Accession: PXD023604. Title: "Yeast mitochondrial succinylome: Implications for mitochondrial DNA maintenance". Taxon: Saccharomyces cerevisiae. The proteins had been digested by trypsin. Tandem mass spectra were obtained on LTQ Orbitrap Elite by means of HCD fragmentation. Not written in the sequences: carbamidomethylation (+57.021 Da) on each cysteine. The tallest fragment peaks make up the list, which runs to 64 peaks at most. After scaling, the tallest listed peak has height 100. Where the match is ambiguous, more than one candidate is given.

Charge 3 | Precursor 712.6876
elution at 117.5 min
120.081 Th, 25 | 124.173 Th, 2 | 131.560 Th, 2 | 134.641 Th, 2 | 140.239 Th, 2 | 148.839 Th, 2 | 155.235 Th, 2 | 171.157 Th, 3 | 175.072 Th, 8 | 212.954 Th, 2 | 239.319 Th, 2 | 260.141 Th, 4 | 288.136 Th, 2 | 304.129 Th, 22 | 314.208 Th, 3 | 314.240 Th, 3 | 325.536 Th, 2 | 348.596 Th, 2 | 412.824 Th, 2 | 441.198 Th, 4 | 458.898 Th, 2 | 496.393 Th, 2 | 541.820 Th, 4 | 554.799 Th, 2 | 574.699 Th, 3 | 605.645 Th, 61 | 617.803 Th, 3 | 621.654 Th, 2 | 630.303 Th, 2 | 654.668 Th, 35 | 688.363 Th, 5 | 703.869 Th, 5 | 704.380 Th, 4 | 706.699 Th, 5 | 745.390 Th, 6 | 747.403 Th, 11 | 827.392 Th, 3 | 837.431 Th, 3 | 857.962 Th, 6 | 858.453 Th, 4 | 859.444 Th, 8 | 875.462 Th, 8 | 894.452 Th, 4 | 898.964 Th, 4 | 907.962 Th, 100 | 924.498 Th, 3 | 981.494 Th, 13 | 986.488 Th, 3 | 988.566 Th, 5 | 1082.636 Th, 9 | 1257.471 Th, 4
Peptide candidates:
1) SSFPK(succ)DGTEVLQSIEDRK: 90%
Calculated monoisotopic mass: 2135.0382 Da
Share of listed intensity explained: 72%
Bond coverage: 6 of 17
Protein's organism: Saccharomyces cerevisiae
Order not fixed by the main ion series: D6-L11, S13-K18
Peak labels: 120.08 imm F | 175.07 b2 | 304.13 b3-H2O | 441.20 int(PK(succ)D) | 605.65 y15+++ | 654.67 y16+++ | 745.39 y13++ | 747.40 y6 | 859.44 y14++ | 875.46 y7 | 898.96 y15-H2O++ | 907.96 y15++ | 981.49 y16++